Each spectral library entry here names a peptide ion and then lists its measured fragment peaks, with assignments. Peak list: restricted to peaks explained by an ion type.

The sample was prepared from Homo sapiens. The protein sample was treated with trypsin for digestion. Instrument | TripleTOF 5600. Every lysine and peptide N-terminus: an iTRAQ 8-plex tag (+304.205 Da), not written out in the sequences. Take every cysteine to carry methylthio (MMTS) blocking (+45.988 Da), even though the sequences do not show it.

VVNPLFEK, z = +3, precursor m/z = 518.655
[183.150, 14] <int. PL-CO>;
[211.145, 4] <int. PL>;
[214.119, 9] <int. VN>;
[305.212, 13] <intact tag>;
[376.285, 8] <a1>;
[404.281, 55] <b1>;
[451.317, 25] <y1>;
[475.351, 3] <a2>;
[503.348, 24] <b2>;
[562.350, 7] <y2-H2O>;
[580.359, 17] <y2>;
[589.396, 4] <a3>;
[617.391, 100] <b3>;
[714.446, 5] <b4>;
[727.430, 30] <y3>;
[799.535, 2] <a5>;
[827.526, 6] <b5>;
[937.559, 1] <y5>
Chance of being right: 0.99

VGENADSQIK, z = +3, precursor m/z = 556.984
[185.056, 3] <int. DS-H2O>;
[203.066, 4] <int. DS>;
[301.112, 4] <int. GEN>;
[305.211, 16] <intact tag>;
[376.288, 7] <a1>;
[404.280, 52] <b1>;
[451.316, 100] <y1>;
[461.299, 12] <b2>;
[562.344, 4] <a3>;
[564.402, 34] <y2>;
[590.346, 23] <b3>;
[675.426, 7] <y3-NH3>;
[704.392, 24] <b4>;
[775.429, 4] <b5>;
[779.488, 4] <y4>;
[890.455, 12] <b6>;
[1087.548, 3] <b8-H2O>;
[1105.534, 10] <b8>
Chance of being right: 0.99